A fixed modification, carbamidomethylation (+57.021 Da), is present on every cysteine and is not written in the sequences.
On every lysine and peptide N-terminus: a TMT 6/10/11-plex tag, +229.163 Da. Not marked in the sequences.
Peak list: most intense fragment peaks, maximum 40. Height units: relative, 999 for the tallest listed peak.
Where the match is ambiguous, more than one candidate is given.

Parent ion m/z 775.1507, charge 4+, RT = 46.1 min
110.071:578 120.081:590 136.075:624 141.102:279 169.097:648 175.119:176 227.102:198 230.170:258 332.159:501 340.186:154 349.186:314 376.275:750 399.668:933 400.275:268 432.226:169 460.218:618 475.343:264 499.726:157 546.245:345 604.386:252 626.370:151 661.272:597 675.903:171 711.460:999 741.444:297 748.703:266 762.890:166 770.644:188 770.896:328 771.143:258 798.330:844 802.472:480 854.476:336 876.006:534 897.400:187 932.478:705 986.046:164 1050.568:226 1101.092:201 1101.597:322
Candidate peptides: {"GLPELDGLNRPVLFYGETVHDNCPR": 0.99}
Formula: C134[13C]4H214N37[15N]O41S; Calculated monoisotopic mass: 3096.5654 Da; Matched intensity: 60%; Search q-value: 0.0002; From protein: cytochrome-c3 hydrogenase (DQK91_07030, A0A6P1ZIM3); Protein's organism: Oceanidesulfovibrio marinus; Measured neutral mass: 3096.574 Da
Interpreted peaks: 110.071: immonium H, 120.081: immonium F, 136.075: immonium Y, 175.119: y1, 227.102: internal PE, 230.170: cleaved tag, 340.186: internal LPE, 399.668: y6^2, 400.275: b2, 499.726: y8^2, 546.245: y4, 626.370: b4, 661.272: y5, 748.703: y19^3, 770.644: p-18^4, 770.896: p-17^4, 771.143: p-17^4 iso1, 798.330: y6, 802.472: b13^2, 854.476: b6, 876.006: b14^2, 897.400: y7, 986.046: b16^2, 1050.568: b17^2, 1101.092: b18^2, 1101.597: b18^2 iso1

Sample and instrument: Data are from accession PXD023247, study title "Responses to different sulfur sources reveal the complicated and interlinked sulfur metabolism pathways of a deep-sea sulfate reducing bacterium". Sample origin: Oceanidesulfovibrio marinus. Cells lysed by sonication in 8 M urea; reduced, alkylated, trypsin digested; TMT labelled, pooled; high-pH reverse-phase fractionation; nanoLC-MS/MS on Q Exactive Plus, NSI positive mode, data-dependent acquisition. Conditions of this sample: run type: fraction series; strain: CS1; material: cells. The proteins underwent trypsin digestion. Setup: Q Exactive Plus, HCD.